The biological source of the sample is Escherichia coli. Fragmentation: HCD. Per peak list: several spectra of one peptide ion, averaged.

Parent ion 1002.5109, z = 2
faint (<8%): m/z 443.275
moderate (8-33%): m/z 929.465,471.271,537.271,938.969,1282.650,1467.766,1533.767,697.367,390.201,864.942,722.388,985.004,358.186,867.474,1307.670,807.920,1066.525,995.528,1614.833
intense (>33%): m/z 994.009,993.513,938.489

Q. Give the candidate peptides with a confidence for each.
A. NSRIPEGLAGGTEGKFNEK [very strong, 99%]

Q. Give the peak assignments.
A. 358.186 (b3) | 390.201 (y3) | 443.275 (a4) | 471.271 (b4) | 537.271 (y4) | 697.367 (b6) | 722.388 (y6) | 807.920 (b16 2+) | 864.942 (b17 2+) | 867.474 (b8) | 929.465 (b18 2+) | 993.513 (parent-H2O 2+) | 994.009 (parent-NH3 2+) | 995.528 (b10) | 1066.525 (y10) | 1282.650 (b13) | 1307.670 (y13) | 1467.766 (b15) | 1533.767 (y15) | 1614.833 (b16)

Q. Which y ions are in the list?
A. y3, y4, y6, y10, y13 and y15.

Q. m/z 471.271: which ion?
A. The peak at m/z 471.271 is assigned to b4, which represents the first 4 residues (NSRI), charge 1+.

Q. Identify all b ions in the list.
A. b3, b4, b6, b8, b10, b13, b15, b16, b17 and b18.